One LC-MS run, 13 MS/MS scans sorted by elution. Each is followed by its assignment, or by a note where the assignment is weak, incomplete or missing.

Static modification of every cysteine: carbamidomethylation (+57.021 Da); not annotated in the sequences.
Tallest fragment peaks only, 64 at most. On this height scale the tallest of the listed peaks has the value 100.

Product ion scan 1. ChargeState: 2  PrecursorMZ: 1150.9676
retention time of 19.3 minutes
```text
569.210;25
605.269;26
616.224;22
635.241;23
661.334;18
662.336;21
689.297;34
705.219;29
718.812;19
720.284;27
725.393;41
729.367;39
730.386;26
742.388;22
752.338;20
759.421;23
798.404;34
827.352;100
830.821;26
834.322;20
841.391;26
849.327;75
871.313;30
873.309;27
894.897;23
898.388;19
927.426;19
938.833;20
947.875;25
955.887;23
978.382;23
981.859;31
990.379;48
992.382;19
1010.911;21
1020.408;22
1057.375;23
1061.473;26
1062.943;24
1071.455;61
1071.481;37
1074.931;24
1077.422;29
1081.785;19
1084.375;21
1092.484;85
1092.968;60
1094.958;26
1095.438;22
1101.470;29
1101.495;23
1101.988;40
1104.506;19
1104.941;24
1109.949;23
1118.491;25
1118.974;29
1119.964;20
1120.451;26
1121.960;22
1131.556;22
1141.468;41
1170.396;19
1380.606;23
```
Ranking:
- M(ox)LENTDNSS(ph)PSTEHSQGLEK with an M+1 precursor 0.30
- M(ox)LENTDNSSPST(ph)EHSQGLEK with an M+1 precursor 0.20
- M(ox)LENTDNSSPS(ph)TEHSQGLEK with an M+1 precursor 0.15
- M(ox)LENTDNSSPSTEHS(ph)QGLEK with an M+1 precursor 0.05
Positional isomers that this scan does not fully resolve.
Observed mass: 2299.921 Da (M+1 peak)
Peak assignments (top candidate): 798.404: y7 | 955.887: y17^2+ | 1020.408: y18^2+ +E | 605.269: b5 | 720.284: b6 +D | 834.322: b7 +N | 1077.422: b19^2+ | 990.379: b9-H3PO4 | 1101.495: parent-H3PO4^2+ | 1141.468: parent-H2O^2+ | 1101.988: parent-H3PO4^2+ isotope

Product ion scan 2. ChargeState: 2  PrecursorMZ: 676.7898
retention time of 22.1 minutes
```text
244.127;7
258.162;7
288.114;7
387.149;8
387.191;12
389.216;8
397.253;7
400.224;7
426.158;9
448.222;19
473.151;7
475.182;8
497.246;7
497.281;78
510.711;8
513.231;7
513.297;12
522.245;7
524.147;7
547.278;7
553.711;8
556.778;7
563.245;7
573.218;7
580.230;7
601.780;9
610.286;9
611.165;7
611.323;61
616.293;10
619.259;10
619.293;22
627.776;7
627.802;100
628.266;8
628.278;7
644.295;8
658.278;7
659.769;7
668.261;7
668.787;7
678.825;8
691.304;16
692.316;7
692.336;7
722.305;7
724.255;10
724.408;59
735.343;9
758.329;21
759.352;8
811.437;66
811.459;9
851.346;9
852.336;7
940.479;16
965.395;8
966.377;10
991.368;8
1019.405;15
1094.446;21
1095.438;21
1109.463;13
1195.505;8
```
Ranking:
- S(ph)GSTESLNPRPQ 0.40
- SGS(ph)TESLNPRPQ 0.40
- SGST(ph)ESLNPRPQ 0.15
Positional isomers that this scan does not fully resolve.
Taxon: Homo sapiens
Observed mass: 1351.565 Da
Peak assignments (top candidate): 244.127: y2 +PQ | 400.224: y3 +R | 497.281: y4 +P | 611.323: y5 +N | 724.408: y6 +L | 811.437: y7 +S | 940.479: y8 +E | 1109.463: b10 | 611.165: b6-H2O | 724.255: b7-H2O | 758.329: b8-H3PO4 | 627.802: parent-H3PO4^2+

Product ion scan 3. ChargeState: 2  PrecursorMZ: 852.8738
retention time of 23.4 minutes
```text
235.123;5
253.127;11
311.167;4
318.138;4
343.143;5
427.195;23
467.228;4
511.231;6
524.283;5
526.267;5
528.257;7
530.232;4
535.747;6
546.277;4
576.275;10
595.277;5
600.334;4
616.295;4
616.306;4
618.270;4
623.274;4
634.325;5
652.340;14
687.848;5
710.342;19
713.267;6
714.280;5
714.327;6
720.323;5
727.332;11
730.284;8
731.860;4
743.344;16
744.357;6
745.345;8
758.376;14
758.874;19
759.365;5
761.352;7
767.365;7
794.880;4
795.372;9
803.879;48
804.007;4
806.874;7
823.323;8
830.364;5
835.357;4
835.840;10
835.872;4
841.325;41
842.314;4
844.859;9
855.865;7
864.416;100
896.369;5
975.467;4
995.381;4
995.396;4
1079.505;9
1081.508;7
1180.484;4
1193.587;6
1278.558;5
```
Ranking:
- GKCS(ph)LSQPGPSVSSPH 0.90
- GKCSLS(ph)QPGPSVSSPH 0.10
Positional isomers that this scan does not fully resolve.
Calculated mass: 1703.7338 Da
Matched intensity: 52%
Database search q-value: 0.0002
Taxon: Homo sapiens
Observed mass: 1703.733 Da
Peak assignments (top candidate): 253.127: y2 +PH | 427.195: y4 +SS | 526.267: y5 +V | 710.342: y7 +PS | 767.365: y8 +G | 864.416: y9 +P | 1079.505: y11 +SQ | 713.267: b6 | 841.325: b7 +Q | 995.396: b9 +PG | 1278.558: b12 +PSV | 595.277: y6-H2O | 528.257: b5-H3PO4 | 743.344: b7-H3PO4 | 823.323: b7-H2O | 1081.508: b11-H3PO4 | 803.879: parent-H3PO4^2+

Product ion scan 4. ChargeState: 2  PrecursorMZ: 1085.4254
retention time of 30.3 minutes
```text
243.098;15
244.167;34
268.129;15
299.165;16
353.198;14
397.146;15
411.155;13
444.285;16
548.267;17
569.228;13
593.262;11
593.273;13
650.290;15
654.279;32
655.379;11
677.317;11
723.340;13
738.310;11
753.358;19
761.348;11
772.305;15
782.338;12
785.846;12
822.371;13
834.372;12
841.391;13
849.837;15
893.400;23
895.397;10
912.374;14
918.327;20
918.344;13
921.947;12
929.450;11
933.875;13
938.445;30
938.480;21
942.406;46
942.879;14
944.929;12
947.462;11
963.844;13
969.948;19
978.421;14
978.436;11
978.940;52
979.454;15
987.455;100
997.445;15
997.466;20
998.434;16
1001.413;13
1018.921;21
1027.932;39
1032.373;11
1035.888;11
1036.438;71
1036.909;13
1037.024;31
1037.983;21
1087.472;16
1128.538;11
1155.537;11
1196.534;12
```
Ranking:
- STPSHGSVSSLNS(ph)TGS(ph)LS(ph)PK 0.35
- STPSHGSVSSLNST(ph)GS(ph)LS(ph)PK 0.15
- STPSHGSVS(ph)SLNSTGS(ph)LS(ph)PK 0.10
Positional isomers that this scan does not fully resolve.
Observed mass: 2168.836 Da
Peak assignments (top candidate): 244.167: y2 +PK | 942.879: y17^2+ | 654.279: b7 | 753.358: b8 +V | 963.844: b18^2+ | 593.273: y5-H3PO4 | 650.290: y6-H3PO4 | 918.344: y8-H3PO4 | 1032.373: y9-H3PO4 | 933.875: y17-H2O^2+ | 942.406: y18-H3PO4^2+ | 268.129: b3-H2O | 822.371: b9-H2O | 1036.438: parent-H3PO4^2+

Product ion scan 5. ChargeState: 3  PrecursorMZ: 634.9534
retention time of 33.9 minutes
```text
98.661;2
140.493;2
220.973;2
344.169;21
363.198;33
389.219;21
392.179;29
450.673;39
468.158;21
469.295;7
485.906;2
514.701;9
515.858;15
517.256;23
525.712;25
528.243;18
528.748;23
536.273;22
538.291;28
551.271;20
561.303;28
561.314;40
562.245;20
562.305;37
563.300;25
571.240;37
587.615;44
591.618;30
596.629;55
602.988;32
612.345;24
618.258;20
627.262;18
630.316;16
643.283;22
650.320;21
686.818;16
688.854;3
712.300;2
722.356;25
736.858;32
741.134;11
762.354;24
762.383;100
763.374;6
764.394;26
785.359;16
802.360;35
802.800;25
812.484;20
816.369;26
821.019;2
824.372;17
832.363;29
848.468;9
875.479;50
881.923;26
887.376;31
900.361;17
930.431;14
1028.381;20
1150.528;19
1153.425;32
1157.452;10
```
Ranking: unassigned
Observed mass: 1901.838 Da

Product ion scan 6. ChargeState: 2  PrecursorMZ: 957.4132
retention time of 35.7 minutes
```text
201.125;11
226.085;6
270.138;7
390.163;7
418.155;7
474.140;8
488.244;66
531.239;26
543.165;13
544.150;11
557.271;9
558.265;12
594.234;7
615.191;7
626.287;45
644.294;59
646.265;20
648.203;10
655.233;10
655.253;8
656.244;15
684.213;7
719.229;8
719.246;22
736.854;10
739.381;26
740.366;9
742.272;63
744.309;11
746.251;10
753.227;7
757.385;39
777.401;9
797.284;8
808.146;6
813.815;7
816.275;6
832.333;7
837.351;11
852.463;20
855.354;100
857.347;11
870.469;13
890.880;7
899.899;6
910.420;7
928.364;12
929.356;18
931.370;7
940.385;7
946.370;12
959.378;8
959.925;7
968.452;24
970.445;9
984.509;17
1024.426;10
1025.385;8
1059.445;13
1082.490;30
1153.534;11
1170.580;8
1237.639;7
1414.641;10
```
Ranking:
- LSSNEDDANILSS(ph)PTDR 0.98
Calculated mass: 1912.8051 Da
Matched intensity: 60%
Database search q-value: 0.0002
Taxon: Homo sapiens
Observed mass: 1912.812 Da
Peak assignments: 488.244: y4 | 655.253: y5 +S(ph) | 742.272: y6 +S | 855.354: y7 +L | 968.452: y8 +I | 1082.490: y9 +N | 1153.534: y10 +A | 857.347: y15^2+ | 201.125: b2 +LS | 531.239: b5 +SNE | 646.265: b6 +D | 832.333: b8 +DA | 946.370: b9 +N | 1059.445: b10 +I | 557.271: y5-H3PO4 | 644.294: y6-H3PO4 | 757.385: y7-H3PO4 | 837.351: y7-H2O | 870.469: y8-H3PO4 | 984.509: y9-H3PO4 | 1170.580: y11-H3PO4 | 1414.641: y13-H3PO4 | 928.364: b9-H2O | 929.356: b9-NH3 | 418.155: internal-SSNE

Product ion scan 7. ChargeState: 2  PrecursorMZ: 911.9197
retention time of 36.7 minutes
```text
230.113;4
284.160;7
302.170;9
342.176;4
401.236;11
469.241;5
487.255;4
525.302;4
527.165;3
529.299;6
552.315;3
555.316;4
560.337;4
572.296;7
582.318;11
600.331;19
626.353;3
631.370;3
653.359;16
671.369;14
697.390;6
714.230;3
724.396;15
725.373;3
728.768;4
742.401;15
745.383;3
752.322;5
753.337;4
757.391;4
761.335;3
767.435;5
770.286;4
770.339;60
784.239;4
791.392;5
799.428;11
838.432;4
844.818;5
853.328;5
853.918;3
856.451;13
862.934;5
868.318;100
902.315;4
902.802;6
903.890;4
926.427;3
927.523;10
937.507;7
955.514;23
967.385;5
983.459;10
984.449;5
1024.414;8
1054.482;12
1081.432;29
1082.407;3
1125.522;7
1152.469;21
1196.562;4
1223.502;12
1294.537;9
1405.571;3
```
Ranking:
- TSIVQAAAGGVPGGGS(ph)NN(deam)GK 0.70
- TSIVQAAAGGVPGGGS(ph)N(deam)NGK 0.20
Taxon: Homo sapiens
Observed mass: 1821.825 Da
Peak assignments (top candidate): 868.318: y9 | 967.385: y10 +V | 1024.414: y11 +G | 1081.432: y12 +G | 1152.469: y13 +A | 1223.502: y14 +A | 1294.537: y15 +A | 761.335: y17^2+ +VQ | 302.170: b3 +TSI | 401.236: b4 +V | 529.299: b5 +Q | 600.331: b6 +A | 671.369: b7 +A | 742.401: b8 +A | 799.428: b9 +G | 856.451: b10 +G | 955.514: b11 +V | 770.339: y9-H3PO4 | 926.427: y11-H3PO4 | 983.459: y12-H3PO4 | 1054.482: y13-H3PO4 | 1125.522: y14-H3PO4 | 1196.562: y15-H3PO4 | 1405.571: y16-NH3 | 752.322: y17-H2O^2+ | 284.160: b3-H2O | 582.318: b6-H2O | 653.359: b7-H2O | 724.396: b8-H2O | 725.373: b8-NH3 | 838.432: b10-H2O | 937.507: b11-H2O | 927.523: a11 | 862.934: parent-H3PO4^2+ | 342.176: internal-QAAA

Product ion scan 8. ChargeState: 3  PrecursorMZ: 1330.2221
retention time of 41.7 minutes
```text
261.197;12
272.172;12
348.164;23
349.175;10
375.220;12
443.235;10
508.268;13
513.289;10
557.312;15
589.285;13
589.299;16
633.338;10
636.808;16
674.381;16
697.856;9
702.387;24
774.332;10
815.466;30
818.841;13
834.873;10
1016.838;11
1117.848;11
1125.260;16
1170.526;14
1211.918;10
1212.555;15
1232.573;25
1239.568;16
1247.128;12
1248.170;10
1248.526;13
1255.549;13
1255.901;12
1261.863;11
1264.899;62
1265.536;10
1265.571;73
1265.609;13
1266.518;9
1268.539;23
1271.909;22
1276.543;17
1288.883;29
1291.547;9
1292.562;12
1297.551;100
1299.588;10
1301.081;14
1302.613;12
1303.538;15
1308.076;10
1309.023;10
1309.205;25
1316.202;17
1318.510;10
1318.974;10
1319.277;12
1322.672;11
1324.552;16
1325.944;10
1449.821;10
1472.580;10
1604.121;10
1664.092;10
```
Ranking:
- M(ox)VTLQLLNQQEQEKEES(ph)S(ph)S(ph)EEEEEKAEERPR 0.45
Observed mass: 3987.644 Da
Peak assignments: 272.172: y2 +PR | 557.312: y4 +ER | 636.808: y10^2+ | 348.164: b3 +M(ox)VT | 589.299: b5 +LQ | 702.387: b6 +L | 815.466: b7 +L | 443.235: b4-H2O | 1297.551: parent-H3PO4^3+ | 1324.552: parent-NH3^3+

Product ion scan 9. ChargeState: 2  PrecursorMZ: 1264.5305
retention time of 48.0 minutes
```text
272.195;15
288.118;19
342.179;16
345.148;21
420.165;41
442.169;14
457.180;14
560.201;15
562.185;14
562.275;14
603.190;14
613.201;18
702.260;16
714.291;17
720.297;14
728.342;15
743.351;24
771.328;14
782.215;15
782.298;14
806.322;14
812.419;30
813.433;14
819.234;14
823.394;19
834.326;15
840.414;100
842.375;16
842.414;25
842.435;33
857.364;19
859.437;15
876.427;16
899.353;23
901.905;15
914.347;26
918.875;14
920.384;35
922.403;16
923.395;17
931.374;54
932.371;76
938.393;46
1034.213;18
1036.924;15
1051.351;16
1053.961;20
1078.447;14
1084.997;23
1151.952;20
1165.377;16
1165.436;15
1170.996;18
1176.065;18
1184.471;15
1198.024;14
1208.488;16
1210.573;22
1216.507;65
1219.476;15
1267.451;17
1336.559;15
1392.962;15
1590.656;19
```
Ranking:
- EDSRGS(ph)LIPEGATGFPDQGNTGEN 0.65
- EDS(ph)RGSLIPEGATGFPDQGNTGEN 0.25
Positional isomers that this scan does not fully resolve.
Taxon: Homo sapiens
Observed mass: 2527.046 Da
Peak assignments (top candidate): 420.165: y4 | 834.326: y8 | 931.374: y9 +P | 1078.447: y10 +F | 1590.656: y16 | 938.393: b8 | 702.260: y7-NH3 | 914.347: y9-NH3 | 1219.476: y12-NH3 | 840.414: b8-H3PO4 | 920.384: b8-H2O | 1084.997: b22-H3PO4^2+ | 288.118: internal-TGE

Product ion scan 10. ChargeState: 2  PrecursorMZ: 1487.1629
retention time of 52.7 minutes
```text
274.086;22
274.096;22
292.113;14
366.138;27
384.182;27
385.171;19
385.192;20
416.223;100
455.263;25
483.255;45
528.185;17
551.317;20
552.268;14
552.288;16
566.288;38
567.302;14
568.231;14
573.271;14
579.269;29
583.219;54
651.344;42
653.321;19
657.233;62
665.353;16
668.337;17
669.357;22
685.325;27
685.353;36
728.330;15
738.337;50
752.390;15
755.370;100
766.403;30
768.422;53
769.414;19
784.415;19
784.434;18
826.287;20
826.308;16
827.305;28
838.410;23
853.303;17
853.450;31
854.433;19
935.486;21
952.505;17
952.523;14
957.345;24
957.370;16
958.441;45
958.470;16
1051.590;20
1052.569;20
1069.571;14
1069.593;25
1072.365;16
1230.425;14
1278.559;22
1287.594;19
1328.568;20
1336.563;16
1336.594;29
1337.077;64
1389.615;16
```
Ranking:
- TSIPTNAVSVVSSVDSAQASDMGGES(ph)PGSR 0.90
Calculated mass: 2972.3070 Da
Matched intensity: 33%
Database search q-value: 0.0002
Taxon: Homo sapiens
Observed mass: 2972.311 Da
Peak assignments: 416.223: y4 | 583.219: y5 +S(ph) | 826.308: y8 +GGE | 957.345: y9 +M | 1072.365: y10 +D | 1230.425: y12 +AS | 1336.594: y27^2+ | 685.353: b7 | 784.415: b8 +V | 1069.593: b11 +SVV | 728.330: y8-H3PO4 | 1287.594: y27-H3PO4^2+ | 668.337: b7-NH3 | 766.403: b8-H2O | 853.450: b9-H2O | 854.433: b9-NH3 | 952.505: b10-H2O | 1051.590: b11-H2O | 1052.569: b11-NH3 | 483.255: internal-PTNAV

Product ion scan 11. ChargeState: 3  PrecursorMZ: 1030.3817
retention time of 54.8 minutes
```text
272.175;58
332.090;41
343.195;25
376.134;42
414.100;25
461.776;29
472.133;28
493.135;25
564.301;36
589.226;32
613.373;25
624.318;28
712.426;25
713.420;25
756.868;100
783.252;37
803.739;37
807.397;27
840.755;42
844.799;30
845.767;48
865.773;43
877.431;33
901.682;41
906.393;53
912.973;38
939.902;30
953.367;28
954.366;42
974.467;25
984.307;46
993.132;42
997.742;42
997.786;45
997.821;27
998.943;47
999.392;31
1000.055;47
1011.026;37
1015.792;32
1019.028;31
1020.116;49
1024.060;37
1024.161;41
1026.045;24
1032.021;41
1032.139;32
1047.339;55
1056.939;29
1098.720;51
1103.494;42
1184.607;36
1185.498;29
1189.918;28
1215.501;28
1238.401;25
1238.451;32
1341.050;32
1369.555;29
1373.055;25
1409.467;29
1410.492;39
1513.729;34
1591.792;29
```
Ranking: no reliable match
Observed mass: 3088.123 Da

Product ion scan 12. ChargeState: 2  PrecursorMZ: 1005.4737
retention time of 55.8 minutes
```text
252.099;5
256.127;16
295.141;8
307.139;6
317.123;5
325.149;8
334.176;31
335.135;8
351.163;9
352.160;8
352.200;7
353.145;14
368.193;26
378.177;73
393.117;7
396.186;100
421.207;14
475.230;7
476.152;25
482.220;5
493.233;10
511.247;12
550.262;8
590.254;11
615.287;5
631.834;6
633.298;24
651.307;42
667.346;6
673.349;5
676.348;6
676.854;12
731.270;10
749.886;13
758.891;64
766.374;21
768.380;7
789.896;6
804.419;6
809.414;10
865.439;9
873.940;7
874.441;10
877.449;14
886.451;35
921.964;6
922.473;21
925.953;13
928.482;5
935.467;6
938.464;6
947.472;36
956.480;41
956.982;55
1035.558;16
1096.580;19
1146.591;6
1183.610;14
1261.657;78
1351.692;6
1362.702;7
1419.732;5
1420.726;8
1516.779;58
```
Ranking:
- AS(ph)PGTPGTPELRPTFSPAF 0.99
Calculated mass: 2008.9296 Da
Matched intensity: 67%
Taxon: Homo sapiens
Observed mass: 2008.933 Da
Peak assignments: 334.176: y3 +PAF | 421.207: y4 +S | 766.374: y7 +PTF | 922.473: y8 +R | 1035.558: y9 +L | 1261.657: y11 +PE | 1362.702: y12 +T | 1419.732: y13 +G | 1516.779: y14 +P | 758.891: y14^2+ | 809.414: y15^2+ +T | 886.451: y17^2+ +PG | 393.117: b4 | 749.886: y14-H2O^2+ | 877.449: y17-H2O^2+ | 295.141: b4-H3PO4 | 396.186: b5-H3PO4 | 476.152: b5-H2O | 493.233: b6-H3PO4 | 550.262: b7-H3PO4 | 651.307: b8-H3PO4 | 731.270: b8-H2O | 1146.591: b12-H3PO4 | 789.896: b16-H3PO4^2+ | 873.940: b18-H3PO4^2+ | 956.480: parent-H3PO4^2+ | 256.127: internal-PGT | 482.220: internal-PGTPE | 511.247: internal-PGTPGT | 874.441: b18-H3PO4^2+ isotope | 956.982: parent-H3PO4^2+ isotope | 1420.726: y13 isotope

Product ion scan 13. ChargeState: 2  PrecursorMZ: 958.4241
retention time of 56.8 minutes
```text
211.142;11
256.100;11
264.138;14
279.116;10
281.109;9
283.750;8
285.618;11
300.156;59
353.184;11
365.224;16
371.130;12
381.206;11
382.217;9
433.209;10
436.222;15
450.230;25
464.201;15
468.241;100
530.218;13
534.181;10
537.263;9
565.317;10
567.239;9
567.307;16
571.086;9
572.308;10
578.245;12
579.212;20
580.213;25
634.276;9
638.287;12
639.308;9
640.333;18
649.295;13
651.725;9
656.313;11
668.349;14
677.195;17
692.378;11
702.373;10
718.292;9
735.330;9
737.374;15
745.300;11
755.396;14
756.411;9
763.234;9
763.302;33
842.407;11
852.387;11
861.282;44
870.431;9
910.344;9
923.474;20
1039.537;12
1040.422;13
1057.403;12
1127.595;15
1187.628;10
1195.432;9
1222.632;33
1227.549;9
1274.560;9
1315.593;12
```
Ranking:
- QPS(ph)WDPSPVSSTVPAPSP 0.55
- QPSWDPS(ph)PVSSTVPAPSP 0.30
Positional isomers that this scan does not fully resolve.
Taxon: Homo sapiens
Observed mass: 1914.834 Da
Peak assignments (top candidate): 300.156: y3 +PSP | 468.241: y5 +PA | 567.307: y6 +V | 668.349: y7 +T | 755.396: y8 +S | 1222.632: y13 | 353.184: y4-H2O | 450.230: y5-H2O | 737.374: y8-H2O | 923.474: y10-H2O | 677.195: b5-NH3 | 861.282: b7-NH3 | 1057.403: b9-NH3

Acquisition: Species of origin: Homo sapiens. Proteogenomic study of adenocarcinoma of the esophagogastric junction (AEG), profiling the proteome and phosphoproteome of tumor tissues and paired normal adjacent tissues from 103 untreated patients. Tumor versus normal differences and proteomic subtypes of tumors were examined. Cleaved with trypsin. Instrument = autoflex.